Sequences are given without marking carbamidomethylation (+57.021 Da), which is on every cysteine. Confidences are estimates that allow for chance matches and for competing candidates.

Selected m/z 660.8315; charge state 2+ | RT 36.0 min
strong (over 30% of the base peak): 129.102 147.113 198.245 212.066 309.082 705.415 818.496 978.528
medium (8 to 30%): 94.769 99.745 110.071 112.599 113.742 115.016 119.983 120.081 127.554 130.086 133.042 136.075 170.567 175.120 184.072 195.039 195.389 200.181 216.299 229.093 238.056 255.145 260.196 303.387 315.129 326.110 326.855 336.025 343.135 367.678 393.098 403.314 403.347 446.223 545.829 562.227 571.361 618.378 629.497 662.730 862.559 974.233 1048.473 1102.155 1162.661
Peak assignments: y7 = 705.415 | b2-NH3 = 212.066 | y8 = 818.496 | y1 = 147.113 | y1-H2O = 129.102 | y9 = 978.528 | b2 = 229.093 | y6 = 618.378 | y1-NH3 = 130.086 | b3-NH3 = 326.110 | y2 = 260.196 | b3 = 343.135 | imm(C(cam)) = 133.042
Peptide: NNNCLSGSTIIK
Est. probability: 99%
Other possibilities: none found
Formula: C53H93N17O20S
Theoretical neutral mass: 1319.6503 Da
Precursor mass error: -1.4 ppm
Explained intensity: 39%
Cleavages seen: 7 of 11
Organism: Schistosoma mansoni
Precursor neutral mass: 1319.648 Da

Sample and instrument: The sample was sourced from Schistosoma mansoni. Sample conditions: material: esophageal fragment of adult worm; time: adult, 45 days after mouse infection. Proteolytic enzyme: trypsin. MS/MS acquired on Q Exactive HF.